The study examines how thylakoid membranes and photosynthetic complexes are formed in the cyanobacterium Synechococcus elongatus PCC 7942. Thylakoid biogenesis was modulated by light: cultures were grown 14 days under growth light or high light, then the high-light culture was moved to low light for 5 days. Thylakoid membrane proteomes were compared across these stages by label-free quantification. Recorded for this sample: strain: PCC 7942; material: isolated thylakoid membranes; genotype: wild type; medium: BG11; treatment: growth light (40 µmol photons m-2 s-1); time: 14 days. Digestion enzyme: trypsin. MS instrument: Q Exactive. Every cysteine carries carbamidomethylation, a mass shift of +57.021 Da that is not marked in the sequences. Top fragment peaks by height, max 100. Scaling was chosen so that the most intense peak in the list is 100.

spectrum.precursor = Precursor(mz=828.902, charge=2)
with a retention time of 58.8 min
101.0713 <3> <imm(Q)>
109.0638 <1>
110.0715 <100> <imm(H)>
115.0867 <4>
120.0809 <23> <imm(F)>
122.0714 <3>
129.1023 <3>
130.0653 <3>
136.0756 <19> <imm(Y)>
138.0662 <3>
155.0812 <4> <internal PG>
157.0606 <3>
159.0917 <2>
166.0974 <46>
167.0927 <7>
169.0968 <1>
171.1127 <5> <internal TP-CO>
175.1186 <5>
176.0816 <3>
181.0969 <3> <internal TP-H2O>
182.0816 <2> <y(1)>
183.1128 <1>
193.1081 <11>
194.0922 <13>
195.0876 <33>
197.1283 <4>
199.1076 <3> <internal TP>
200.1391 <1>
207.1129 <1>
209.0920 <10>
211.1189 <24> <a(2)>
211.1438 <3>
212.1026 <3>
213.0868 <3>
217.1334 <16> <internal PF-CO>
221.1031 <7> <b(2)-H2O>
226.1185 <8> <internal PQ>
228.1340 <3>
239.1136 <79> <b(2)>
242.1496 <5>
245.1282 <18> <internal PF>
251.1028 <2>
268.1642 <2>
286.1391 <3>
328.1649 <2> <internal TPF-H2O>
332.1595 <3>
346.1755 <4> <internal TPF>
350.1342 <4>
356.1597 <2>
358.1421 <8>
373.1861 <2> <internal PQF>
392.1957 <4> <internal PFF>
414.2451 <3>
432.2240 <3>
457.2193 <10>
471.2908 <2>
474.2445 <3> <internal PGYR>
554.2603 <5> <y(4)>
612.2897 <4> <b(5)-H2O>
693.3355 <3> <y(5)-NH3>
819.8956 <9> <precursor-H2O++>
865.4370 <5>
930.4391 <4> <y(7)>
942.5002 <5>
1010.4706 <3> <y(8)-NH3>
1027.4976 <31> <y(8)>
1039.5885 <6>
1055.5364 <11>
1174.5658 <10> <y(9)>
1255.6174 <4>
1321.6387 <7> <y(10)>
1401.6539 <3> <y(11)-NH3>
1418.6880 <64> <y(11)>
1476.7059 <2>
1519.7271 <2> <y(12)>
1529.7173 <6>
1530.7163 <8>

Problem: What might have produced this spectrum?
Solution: HTPFFPGYRPQFY, probability 99%

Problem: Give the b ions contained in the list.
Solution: b2.

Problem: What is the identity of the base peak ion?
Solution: m/z 110.0715 is due to imm(H), that is, the immonium ion of histidine.

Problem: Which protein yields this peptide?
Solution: Elongation factor Tu (tuf, P33171), residues 330 to 342.

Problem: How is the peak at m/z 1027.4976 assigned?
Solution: The ion observed at m/z 1027.4976 is y(8). It represents the last 8 residues (PGYRPQFY), charge 1+.